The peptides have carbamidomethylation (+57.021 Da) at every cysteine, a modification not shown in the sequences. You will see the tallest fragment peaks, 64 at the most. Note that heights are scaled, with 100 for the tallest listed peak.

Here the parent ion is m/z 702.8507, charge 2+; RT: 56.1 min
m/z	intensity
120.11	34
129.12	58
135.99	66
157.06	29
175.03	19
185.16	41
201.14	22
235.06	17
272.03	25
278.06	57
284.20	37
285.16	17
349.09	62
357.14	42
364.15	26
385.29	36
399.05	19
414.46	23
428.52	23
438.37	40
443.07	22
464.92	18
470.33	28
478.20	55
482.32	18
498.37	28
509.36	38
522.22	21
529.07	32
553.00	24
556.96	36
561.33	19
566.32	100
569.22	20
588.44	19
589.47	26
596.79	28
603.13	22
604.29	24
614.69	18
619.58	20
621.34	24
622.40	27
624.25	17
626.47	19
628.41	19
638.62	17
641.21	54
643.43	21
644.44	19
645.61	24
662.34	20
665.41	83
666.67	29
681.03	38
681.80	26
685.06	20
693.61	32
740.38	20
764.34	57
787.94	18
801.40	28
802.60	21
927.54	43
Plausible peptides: {"(+43.01)-AYAEYVVGPQHK": "probable"}
Mods: carbamylation on the N-terminus; Theoretical neutral mass: 1403.6834 Da; Precursor error: +2.5 ppm; Protein: Alcohol dehydrogenase catalytic domain-containing protein (N4G62_07875, A0ABU5LPU5); Stretches of unproven order: A1-Y2, P9-Q10, H11-K12
Ion assignments:
m/z 284.20: y2
m/z 509.36: y4
m/z 566.32: y5
m/z 665.41: y6
m/z 764.34: y7
m/z 927.54: y8
m/z 529.07: y9(2+)
m/z 278.06: b2
m/z 349.09: b3
m/z 478.20: b4
m/z 641.21: b5
m/z 740.38: b6
m/z 129.12: y1-H2O
m/z 693.61: precursor-H2O(2+)
m/z 135.99: immonium Y

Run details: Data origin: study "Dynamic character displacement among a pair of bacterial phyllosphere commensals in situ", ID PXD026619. The study covers Rhizobium sp. Leaf68 and Sphingomonas sp. Leaf257. Enzyme: trypsin. Instrument: Orbitrap Fusion; fragmentation: HCD. Expect fragment mass errors of up to 0.5 m/z.